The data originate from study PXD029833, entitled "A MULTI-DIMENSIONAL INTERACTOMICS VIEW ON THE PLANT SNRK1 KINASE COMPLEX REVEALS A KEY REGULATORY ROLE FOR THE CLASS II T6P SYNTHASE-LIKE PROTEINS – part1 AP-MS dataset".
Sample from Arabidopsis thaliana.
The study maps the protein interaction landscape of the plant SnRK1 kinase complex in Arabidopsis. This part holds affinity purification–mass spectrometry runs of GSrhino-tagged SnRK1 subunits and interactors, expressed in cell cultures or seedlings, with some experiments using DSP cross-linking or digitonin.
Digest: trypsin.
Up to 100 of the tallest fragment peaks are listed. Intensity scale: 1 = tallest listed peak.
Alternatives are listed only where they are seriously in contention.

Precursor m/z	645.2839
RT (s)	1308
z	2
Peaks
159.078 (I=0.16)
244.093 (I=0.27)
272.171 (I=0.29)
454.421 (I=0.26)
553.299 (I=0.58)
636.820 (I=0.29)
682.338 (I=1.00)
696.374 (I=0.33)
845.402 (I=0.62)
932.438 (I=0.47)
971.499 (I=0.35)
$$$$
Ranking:
1) ENNSYESFATK | 99%
Modifications: none | Monoisotopic mass: 1288.5572 Da | Precursor error: -3.0 ppm | Matched intensity: 64% | Bond coverage: 5 of 10 | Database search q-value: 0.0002
Peak annotations: 244.093 = b2, 553.299 = y5, 682.338 = y6, 845.402 = y7, 932.438 = y8